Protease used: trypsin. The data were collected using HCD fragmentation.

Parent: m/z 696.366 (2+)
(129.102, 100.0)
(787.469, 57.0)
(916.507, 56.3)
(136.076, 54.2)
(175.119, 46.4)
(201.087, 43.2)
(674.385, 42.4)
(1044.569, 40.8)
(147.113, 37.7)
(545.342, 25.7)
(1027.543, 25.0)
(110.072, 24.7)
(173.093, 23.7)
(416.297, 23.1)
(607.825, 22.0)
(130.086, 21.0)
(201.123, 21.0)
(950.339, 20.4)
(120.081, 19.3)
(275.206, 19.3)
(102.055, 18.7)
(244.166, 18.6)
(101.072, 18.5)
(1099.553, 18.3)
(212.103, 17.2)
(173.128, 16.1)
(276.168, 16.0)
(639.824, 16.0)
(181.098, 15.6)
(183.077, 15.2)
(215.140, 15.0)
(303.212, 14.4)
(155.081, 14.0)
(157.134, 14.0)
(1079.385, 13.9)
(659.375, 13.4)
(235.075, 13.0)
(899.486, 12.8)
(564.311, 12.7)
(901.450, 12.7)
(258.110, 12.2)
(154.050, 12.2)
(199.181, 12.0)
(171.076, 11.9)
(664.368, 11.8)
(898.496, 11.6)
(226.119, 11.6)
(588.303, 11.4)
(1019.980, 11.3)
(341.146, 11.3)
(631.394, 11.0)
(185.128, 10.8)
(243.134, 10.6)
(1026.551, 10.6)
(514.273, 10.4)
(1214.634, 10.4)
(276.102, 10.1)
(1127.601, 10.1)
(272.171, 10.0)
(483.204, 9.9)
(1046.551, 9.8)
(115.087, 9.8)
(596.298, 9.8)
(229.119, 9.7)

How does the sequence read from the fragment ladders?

Precursor neutral mass is 1390.717 Da (m/z 696.366, charge state 2+).

Reading from the C-terminal end, the y series starts at water plus a proton (19.018):
y1 147.113: +128.095 = K
y2 303.212: +156.099 = R
y3 416.297: +113.085 = L/I
y4 545.342: +129.045 = E
y5 674.385: +129.043 = E
y6 787.469: +113.084 = L/I
y7 916.507: +129.038 = E
y8 1044.569: +128.062 = Q
MH+ minus the last y ion: 347.16 = unidentified residues

Putting the steps together: <347.16>QELEELRK. This is not a full sequence. Leu and Ile weigh the same, so both are written L.

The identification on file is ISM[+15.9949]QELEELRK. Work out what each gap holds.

347.16 Da is ISM[+15.9949], whose residues add up to 347.151.
Its calculated mass is 1390.713 Da, and the precursor gives 1390.717.

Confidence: 0.99
Assignments: 101.072 -> Imm-Q, 102.055 -> Imm-E, 129.102 -> y1-18, 130.086 -> y1-17, 147.113 -> y1, 173.128 -> a2, 201.123 -> b2, 303.212 -> y2, 416.297 -> y3, 514.273 -> y8-17^2, 545.342 -> y4, 564.311 -> y9-64^2, 596.298 -> y9^2, 607.825 -> y10-64^2, 639.824 -> y10^2, 664.368 -> precursor-64^2, 674.385 -> y5, 787.469 -> y6, 898.496 -> y7-18, 899.486 -> y7-17, 916.507 -> y7, 1026.551 -> y8-18, 1027.543 -> y8-17, 1044.569 -> y8, 1127.601 -> y9-64, 1214.634 -> y10-64